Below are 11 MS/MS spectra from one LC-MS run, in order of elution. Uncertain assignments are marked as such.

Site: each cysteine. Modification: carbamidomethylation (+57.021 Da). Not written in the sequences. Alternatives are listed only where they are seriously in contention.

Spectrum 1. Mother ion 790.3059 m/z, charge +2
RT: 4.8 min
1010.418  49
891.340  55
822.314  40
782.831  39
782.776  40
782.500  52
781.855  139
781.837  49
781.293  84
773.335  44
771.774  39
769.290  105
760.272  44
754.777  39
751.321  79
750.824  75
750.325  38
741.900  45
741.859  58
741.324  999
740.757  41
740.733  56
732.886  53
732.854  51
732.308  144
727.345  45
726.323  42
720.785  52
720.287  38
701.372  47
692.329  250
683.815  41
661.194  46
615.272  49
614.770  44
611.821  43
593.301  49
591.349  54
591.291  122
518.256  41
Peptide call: RHSHS[Phospho]HS[Phospho]PMSTR (medium); RHS[Phospho]HSHS[Phospho]PMSTR (very low)
The site of the modification is ambiguous.
Neutral mass: 1578.597 Da
Ions assigned for the first candidate:
518.256,b4
591.291,y5
741.324,parent-H3PO4(2+)
781.293,parent-H2O(2+)
822.314,b6
891.340,b7-H3PO4

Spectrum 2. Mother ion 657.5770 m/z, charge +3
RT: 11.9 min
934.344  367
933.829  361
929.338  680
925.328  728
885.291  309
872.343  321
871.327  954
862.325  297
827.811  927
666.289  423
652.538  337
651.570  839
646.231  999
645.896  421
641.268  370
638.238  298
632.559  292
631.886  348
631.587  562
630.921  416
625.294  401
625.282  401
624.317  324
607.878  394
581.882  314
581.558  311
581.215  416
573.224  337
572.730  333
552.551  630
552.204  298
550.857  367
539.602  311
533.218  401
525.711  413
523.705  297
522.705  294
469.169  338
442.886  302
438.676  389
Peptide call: NDSGDHSDHMHY[Phospho]YQGK (very low); NDSGDHSDHMHYY[Phospho]QGK (very low)
The site of the modification is ambiguous.
Neutral mass: 1969.709 Da
Ions assigned for the first candidate:
552.204,y13(3+)
581.215,y14(3+)
651.570,parent-H2O(3+)
827.811,y13(2+)
862.325,y14-H2O(2+)
871.327,y14(2+)

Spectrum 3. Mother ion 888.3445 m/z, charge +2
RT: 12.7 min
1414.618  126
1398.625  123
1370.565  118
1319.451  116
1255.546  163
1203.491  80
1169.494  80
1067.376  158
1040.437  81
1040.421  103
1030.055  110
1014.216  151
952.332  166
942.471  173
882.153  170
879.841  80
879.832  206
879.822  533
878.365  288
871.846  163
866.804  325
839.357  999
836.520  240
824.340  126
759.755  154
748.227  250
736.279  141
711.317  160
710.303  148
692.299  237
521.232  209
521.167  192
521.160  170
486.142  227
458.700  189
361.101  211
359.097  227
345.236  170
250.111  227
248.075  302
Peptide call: SCGTDSQSENEAS[Phospho]PVK (fairly high)
Error: +1.6 ppm | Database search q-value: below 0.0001 | Neutral mass: 1774.674 Da | Residues whose order the peaks leave open: S1-C2, G3-T4, S6-Q7, S8-E9, E11-K16
Ions assigned:
248.075,b2
521.167,b5
692.299,y6-H2O
710.303,y6
824.340,y7
839.357,parent-H3PO4(2+)
879.832,parent-NH3(2+)
942.471,y9-H3PO4
952.332,b9
1040.437,y9
1370.565,y12

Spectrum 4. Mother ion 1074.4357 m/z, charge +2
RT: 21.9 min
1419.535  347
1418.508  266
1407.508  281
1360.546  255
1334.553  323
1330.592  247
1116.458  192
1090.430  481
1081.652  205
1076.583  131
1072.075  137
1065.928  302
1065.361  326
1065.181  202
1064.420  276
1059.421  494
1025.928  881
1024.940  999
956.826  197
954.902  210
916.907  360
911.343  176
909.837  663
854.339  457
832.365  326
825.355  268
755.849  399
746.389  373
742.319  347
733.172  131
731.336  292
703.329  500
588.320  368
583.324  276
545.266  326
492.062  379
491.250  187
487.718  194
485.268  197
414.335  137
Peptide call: KDEELDPM[Oxidation]DPSSY[Phospho]SDAPR (low); KDEELDPM[Oxidation]DPSSYS[Phospho]DAPR (very low)
The site of the modification is ambiguous.
Neutral mass: 2146.857 Da
Ions assigned for the first candidate:
545.266,y5
1059.421,y9
1065.928,parent-NH3(2+)
1360.546,b12
1418.508,y12

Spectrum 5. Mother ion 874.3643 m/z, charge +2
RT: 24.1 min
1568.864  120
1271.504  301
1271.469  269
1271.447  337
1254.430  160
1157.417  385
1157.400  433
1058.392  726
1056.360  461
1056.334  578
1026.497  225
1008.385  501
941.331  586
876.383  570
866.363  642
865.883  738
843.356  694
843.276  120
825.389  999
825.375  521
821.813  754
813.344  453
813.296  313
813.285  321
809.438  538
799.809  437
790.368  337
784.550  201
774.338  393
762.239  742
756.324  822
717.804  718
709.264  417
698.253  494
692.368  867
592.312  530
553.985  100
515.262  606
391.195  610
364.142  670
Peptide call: VTLYNTDQDGSDS[Phospho]PR (medium); VTLYNTDQDGS[Phospho]DSPR (very low)
The site of the modification is ambiguous.
Neutral mass: 1746.714 Da
Ions assigned for the first candidate:
692.368,b6
698.253,y6
790.368,b7-NH3
813.285,y7
825.375,parent-H3PO4(2+)
843.356,y8-H3PO4
941.331,y8
1056.360,y9
1157.417,y10
1254.430,y11-NH3
1271.447,y11

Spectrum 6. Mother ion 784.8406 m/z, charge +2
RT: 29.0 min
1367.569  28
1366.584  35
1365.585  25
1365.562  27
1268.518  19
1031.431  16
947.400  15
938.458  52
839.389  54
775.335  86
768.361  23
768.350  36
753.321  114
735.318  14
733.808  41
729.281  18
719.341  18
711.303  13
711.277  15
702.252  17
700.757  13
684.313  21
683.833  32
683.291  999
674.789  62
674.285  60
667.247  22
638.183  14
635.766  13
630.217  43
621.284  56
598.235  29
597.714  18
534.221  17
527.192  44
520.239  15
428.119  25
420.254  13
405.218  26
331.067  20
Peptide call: unidentified
Neutral mass: 1567.667 Da

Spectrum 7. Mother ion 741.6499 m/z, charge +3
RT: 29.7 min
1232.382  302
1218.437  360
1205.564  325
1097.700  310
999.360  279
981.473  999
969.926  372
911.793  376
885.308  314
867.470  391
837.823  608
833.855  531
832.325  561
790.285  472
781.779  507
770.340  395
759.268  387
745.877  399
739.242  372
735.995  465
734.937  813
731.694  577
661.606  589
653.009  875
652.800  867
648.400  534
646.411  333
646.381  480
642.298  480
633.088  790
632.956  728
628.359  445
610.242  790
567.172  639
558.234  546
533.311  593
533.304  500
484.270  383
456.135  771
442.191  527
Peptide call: KS[Phospho]SMDGAQNQDDGYLALSSR (very low); KSS[Phospho]MDGAQNQDDGYLALSSR (very low)
The site of the modification is ambiguous.
Neutral mass: 2221.928 Da
Ions assigned for the first candidate:
533.304,y5
646.381,y6
739.242,b7-H2O
885.308,b8
999.360,b9

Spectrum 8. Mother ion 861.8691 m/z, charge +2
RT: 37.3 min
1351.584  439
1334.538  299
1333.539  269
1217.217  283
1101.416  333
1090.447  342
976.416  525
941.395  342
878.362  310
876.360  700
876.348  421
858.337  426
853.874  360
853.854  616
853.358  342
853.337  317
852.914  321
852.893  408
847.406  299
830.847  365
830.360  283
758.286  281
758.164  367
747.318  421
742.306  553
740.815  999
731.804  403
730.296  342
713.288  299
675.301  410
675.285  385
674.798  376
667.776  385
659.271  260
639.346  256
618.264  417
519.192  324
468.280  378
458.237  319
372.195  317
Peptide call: ELFNEDVEEVTY[Phospho]R (high)
Error: +2.9 ppm | Neutral mass: 1721.724 Da | Residues whose order the peaks leave open: E1-L2, N4-E5, D6-V7, T11-R13
Ions assigned:
372.195,b3-H2O
519.192,y3
618.264,y4
730.296,b6-H2O
731.804,y11-H2O(2+)
740.815,y11(2+)
747.318,y5
830.360,b7-NH3
853.358,parent-NH3(2+)
853.854,parent-NH3(2+) M+1
858.337,y6-H2O
876.348,y6
976.416,b8
1090.447,y8
1333.539,y10
1334.538,y10 M+1

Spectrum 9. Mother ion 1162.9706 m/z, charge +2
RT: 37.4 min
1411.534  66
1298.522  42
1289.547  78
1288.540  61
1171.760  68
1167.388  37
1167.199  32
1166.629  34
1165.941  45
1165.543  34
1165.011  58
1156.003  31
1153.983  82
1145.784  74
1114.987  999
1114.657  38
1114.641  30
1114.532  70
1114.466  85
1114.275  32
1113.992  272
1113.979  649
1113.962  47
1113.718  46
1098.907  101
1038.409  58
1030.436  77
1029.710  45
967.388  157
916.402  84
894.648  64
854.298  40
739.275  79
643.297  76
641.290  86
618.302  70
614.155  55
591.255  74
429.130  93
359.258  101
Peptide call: GRAEGEWEDQEALDYFS[Phospho]DK (medium); GRAEGEWEDQEALDY[Phospho]FSDK (very low)
The site of the modification is ambiguous.
Neutral mass: 2323.927 Da
Ions assigned for the first candidate:
429.130,y3
641.290,y5-H3PO4
739.275,y5
854.298,y6
967.388,y7
1030.436,b9
1038.409,y8
1113.979,parent-H3PO4(2+)
1153.983,parent-H2O(2+)

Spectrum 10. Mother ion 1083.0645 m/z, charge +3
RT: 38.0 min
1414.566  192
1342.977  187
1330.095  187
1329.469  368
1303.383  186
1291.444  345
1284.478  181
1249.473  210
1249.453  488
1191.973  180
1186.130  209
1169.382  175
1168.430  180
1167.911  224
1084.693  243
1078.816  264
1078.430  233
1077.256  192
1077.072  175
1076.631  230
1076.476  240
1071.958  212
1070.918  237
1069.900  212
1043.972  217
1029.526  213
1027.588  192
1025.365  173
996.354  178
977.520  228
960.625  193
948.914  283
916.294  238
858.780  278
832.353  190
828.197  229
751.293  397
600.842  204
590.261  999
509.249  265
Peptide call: DEEDGKDSDEAEDAELY[Phospho]DDLYCPACDK (very low); DEEDGKDSDEAEDAELYDDLY[Phospho]CPACDK (very low); DEEDGKDS[Phospho]DEAEDAELYDDLYCPACDK (very low)
The site of the modification is ambiguous.
Neutral mass: 3246.172 Da
Ions assigned for the first candidate:
590.261,y5
996.354,b17(2+)
1077.072,parent-H2O(3+)
1167.911,b20(2+)
1249.453,b21(2+)
1329.469,b22(2+)

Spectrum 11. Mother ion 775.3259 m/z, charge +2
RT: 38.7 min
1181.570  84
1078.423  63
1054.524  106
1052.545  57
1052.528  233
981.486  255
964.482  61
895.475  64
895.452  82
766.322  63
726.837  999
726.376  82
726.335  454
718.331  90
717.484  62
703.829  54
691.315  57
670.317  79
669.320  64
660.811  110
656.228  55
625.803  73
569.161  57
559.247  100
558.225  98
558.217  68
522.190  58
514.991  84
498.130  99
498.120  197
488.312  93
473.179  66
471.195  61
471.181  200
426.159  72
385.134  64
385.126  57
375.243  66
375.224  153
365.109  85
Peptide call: NSS[Phospho]EASSGDFLDLK (low); NS[Phospho]SEASSGDFLDLK (low)
The site of the modification is ambiguous.
Neutral mass: 1548.637 Da
Ions assigned for the first candidate:
375.224,y3
471.181,b5-H3PO4
488.312,y4
498.120,b4
558.217,b6-H3PO4
569.161,b5
625.803,y12-H3PO4(2+)
669.320,y13-H3PO4(2+)
726.335,parent-H3PO4(2+)
766.322,parent-H2O(2+)
981.486,y9
1052.528,y10
1181.570,y11

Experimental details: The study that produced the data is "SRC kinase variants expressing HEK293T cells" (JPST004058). Sample source (organism): Homo sapiens. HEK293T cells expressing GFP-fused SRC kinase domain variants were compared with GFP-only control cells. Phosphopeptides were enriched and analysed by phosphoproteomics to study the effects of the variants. Conditions of this sample: strain: HEK293T; material: cell lysate; extract: TiO2 phosphopeptide enrichment. The peptides come from proteins digested with trypsin.